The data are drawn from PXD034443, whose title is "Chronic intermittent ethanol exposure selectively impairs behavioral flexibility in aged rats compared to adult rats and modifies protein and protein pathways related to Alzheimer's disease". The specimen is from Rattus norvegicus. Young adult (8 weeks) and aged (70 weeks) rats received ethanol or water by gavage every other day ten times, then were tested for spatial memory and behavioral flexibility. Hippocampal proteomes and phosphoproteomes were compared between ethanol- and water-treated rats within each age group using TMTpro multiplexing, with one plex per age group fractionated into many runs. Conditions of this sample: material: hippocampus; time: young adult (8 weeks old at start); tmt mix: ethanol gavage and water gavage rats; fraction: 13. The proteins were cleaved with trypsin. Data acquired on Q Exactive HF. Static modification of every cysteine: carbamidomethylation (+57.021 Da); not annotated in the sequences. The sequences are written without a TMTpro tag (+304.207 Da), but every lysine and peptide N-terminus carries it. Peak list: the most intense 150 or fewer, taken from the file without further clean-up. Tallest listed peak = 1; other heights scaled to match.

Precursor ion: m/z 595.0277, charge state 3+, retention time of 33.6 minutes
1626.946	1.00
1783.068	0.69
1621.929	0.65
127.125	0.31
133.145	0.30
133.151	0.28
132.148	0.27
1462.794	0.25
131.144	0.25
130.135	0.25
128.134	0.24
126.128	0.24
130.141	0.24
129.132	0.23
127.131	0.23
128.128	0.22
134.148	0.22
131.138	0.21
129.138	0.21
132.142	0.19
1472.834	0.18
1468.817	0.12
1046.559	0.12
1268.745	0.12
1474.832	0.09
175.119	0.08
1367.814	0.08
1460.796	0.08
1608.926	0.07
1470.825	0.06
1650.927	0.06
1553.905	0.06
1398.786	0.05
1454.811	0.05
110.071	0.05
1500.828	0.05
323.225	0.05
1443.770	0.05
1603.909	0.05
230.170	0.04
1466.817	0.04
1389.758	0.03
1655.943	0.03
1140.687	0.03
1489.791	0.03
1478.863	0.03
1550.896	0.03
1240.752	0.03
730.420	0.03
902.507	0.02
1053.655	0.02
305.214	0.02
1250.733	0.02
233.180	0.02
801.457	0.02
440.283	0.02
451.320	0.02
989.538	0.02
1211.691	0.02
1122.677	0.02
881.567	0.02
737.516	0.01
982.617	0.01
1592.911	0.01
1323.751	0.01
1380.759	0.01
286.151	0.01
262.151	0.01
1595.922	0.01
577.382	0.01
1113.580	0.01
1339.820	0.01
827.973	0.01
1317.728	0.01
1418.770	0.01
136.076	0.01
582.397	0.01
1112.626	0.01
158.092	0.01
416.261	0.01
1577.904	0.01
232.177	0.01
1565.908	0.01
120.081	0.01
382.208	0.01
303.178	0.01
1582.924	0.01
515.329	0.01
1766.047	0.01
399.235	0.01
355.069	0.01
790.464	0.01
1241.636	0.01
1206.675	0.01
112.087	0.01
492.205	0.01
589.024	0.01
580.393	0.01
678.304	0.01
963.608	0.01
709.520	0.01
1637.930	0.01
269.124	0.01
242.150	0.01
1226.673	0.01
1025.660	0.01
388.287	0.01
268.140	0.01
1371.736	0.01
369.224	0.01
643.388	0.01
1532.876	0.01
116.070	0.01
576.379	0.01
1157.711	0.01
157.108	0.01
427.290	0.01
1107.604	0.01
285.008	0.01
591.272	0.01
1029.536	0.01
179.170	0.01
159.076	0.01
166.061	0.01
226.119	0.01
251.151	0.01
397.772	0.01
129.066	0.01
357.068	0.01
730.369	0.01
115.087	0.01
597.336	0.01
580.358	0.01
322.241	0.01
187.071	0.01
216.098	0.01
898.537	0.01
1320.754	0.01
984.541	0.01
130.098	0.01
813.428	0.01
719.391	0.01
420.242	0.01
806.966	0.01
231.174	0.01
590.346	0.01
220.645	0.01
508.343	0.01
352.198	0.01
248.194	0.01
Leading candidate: KGSTASQVLQR (probable, 90%)
PTMs: only the fixed ones; Chemical formula: C64[13C]14H137N19[15N]4O23; Monoisotopic mass: 1782.0609 Da; Precursor error: +0.2 ppm; Cleavage: one end was not made by the enzyme
Peak assignments:
mz,ion
175.119,y1 +R
303.178,y2 +Q
416.261,y3 +L
515.329,y4 +V
643.388,y5 +Q
730.420,y6 +S
801.457,y7 +A
902.507,y8 +T
989.538,y9 +S
1046.559,y10 +G
737.516,b1 +K
397.772,b2++ +G
881.567,b3 +S
982.617,b4 +T
1053.655,b5 +A
1140.687,b6 +S
1268.745,b7 +Q
1367.814,b8 +V
157.108,y1-H2O
158.092,y1-NH3
286.151,y2-NH3
399.235,y3-NH3
1029.536,y10-NH3
1122.677,b6-H2O
1250.733,b7-H2O
709.520,a1
1025.660,a5
1240.752,a7
1339.820,a8
589.024,precursor-H2O+++
1783.068,precursor
112.087,R-NH3 immonium
305.214,intact tag
126.128,reporter
127.125,reporter
127.131,reporter
128.128,reporter
128.134,reporter
129.132,reporter
129.138,reporter
130.135,reporter
130.141,reporter
131.138,reporter
131.144,reporter
132.142,reporter
132.148,reporter
133.145,reporter
133.151,reporter
134.148,reporter